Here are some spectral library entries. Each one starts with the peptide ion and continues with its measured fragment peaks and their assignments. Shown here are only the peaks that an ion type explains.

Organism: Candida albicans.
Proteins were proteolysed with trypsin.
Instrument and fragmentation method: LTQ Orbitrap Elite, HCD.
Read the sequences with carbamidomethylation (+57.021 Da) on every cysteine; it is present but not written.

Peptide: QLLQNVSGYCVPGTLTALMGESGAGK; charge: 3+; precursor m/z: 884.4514
101.072 | 29 "a1",
104.054 | 20 "imm. M",
129.103 | 63 "y1-H2O",
130.087 | 20 "y1-NH3",
133.044 | 50 "imm. C(cam)",
136.077 | 100 "imm. Y",
147.114 | 36 "y1",
204.136 | 27 "y2",
216.099 | 58 "int SGA",
238.120 | 38 "int PGT-H2O",
242.151 | 22 "b2",
256.131 | 43 "int PGT",
419.228 | 29 "y5",
470.267 | 19 "int PGTLT",
580.316 | 19 "b5-NH3",
605.293 | 65 "y7",
679.382 | 42 "b6-NH3",
695.360 | 28 "y15++",
696.416 | 19 "b6",
736.332 | 51 "y8",
840.464 | 21 "b8",
849.418 | 40 "y9",
920.455 | 34 "y10",
1003.519 | 20 "b9",
1021.503 | 52 "y11",
1262.625 | 26 "b11",
1389.714 | 69 "y15"
ID confidence: 0.99